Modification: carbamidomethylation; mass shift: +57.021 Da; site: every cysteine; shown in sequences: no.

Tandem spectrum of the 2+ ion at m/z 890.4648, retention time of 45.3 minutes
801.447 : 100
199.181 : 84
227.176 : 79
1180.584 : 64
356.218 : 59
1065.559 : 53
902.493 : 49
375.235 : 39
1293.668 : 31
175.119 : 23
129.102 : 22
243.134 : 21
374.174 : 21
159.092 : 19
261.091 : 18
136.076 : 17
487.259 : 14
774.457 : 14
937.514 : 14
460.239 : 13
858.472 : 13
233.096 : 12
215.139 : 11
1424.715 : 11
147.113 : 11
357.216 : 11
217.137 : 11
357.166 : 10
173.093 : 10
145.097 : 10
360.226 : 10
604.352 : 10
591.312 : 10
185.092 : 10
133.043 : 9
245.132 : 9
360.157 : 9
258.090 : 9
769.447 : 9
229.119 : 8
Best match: LLEMLDYTPLTDSLR
Confidence in the match: 99%
Competing matches: none
PTMs: none
Calculated monoisotopic mass: 1778.9124 Da
Mass error: +1.5 ppm
Intensity explained: 79%
Cleavages seen: 10 of 14
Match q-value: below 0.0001
Protein: Probable mannose-6-phosphate isomerase (PMIH, Q9GP38)
Organism: Echinococcus multilocularis
Fragment ions:
- immonium Y, 136.08
- y1+, 175.12
- a2+, 199.18
- int. LT, 215.14
- int. ML-CO, 217.14
- b2+, 227.18
- int. LD, 229.12
- int. EM-CO, 233.10
- int. LE, 243.13
- int. ML, 245.13
- int. EM, 261.09
- b3+, 356.22
- int. MLD, 360.16
- int. LEM, 374.17
- y3+, 375.24
- b4+, 487.26
- y5+, 591.31
- y7+, 801.45
- y8+, 902.49
- y9+, 1065.56
- y10+, 1180.58
- y11+, 1293.67
- y12+, 1424.72

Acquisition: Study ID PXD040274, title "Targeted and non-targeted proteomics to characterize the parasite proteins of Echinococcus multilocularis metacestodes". The sample was obtained from Echinococcus multilocularis. Peptides were generated by digestion with trypsin. Fragmentation | HCD.